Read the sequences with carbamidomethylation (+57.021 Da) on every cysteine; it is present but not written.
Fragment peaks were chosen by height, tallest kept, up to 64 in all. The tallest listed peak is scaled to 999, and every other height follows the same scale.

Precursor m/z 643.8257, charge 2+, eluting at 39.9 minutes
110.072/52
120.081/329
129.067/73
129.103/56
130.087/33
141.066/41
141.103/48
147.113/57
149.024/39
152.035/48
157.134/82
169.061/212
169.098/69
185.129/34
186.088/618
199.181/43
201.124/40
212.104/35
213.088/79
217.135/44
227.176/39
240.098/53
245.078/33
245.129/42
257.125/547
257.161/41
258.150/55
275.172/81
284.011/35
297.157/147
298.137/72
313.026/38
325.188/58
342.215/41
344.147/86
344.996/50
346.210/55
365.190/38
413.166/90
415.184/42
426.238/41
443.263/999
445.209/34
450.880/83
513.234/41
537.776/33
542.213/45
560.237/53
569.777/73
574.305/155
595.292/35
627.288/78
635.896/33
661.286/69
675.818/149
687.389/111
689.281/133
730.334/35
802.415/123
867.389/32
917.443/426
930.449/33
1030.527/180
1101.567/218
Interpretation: GQAIDDLMPAQK [99%]
Modifications: none
Elemental formula: C54H91N15O19S
Calculated mass: 1285.6336 Da
Precursor error: +2.5 ppm
Bond coverage: 10 of 11
Residues whose order the peaks leave open: G1-Q2
Peak identities:
| m/z | ion |
|---|---|
| 129.103 | y_1-H2O |
| 130.087 | y_1-NH3 |
| 141.103 | int. PA-CO |
| 147.113 | y_1 |
| 157.134 | int. AI-CO |
| 169.061 | b_2-NH3 |
| 169.098 | int. PA |
| 185.129 | int. AI |
| 186.088 | b_2 |
| 240.098 | b_3-NH3 |
| 257.125 | b_3 |
| 257.161 | y_2-H2O |
| 275.172 | y_2 |
| 297.157 | int. PAQ |
| 344.147 | int. IDD |
| 346.210 | y_3 |
| 415.184 | int. AIDD |
| 426.238 | y_4-NH3 |
| 443.263 | y_4 |
| 574.305 | y_5 |
| 687.389 | y_6 |
| 802.415 | y_7 |
| 917.443 | y_8 |
| 1030.527 | y_9 |
| 1101.567 | y_10 |

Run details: This sample is of Homo sapiens origin. The method of fragmentation was HCD.